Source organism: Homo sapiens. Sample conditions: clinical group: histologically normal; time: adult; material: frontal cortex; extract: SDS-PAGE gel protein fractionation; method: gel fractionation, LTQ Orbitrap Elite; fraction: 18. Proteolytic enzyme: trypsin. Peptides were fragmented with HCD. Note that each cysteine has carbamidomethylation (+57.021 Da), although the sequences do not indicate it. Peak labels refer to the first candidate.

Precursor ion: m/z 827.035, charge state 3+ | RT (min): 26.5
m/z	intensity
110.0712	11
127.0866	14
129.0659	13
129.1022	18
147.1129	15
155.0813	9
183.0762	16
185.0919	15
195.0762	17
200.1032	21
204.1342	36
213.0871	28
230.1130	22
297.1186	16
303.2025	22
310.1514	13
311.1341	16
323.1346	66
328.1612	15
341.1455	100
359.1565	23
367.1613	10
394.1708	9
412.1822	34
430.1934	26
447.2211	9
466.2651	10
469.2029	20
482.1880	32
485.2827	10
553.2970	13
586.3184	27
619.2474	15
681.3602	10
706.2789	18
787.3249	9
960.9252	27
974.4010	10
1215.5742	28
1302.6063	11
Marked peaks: 147.1129 is y1; 204.1342 is y2; 303.2025 is y3; 466.2651 is y4; 553.2970 is y5; 681.3602 is y6; 1215.5742 is y11; 1302.6063 is y12; 960.9252 is y18++; 359.1565 is b3; 430.1934 is b4; 129.1022 is y1-H2O; 213.0871 is b2-H2O; 341.1455 is b3-H2O; 412.1822 is b4-H2O; 127.0866 is int(PG-CO); 155.0813 is int(PG); 185.0919 is int(SP); 200.1032 is int(QA); 230.1130 is int(TQ); 328.1612 is int(QAQ); 367.1613 is int(PPDG); 482.1880 is int(PPDGD); 619.2474 is int(PPDGDH); 110.0712 is imm(H)
Top hit: ETQAQPPDGDHSPGNHEQSYVGK via the M+1 peak, 90%
Monoisotopic mass: 2477.0844 Da | Intensity explained: 68% | Cleavages seen: 11 of 22 | Protein match: Peroxisomal membrane protein PEX16 (PEX16, Q9Y5Y5) | Measured neutral mass: 2478.083 Da (M+1 peak)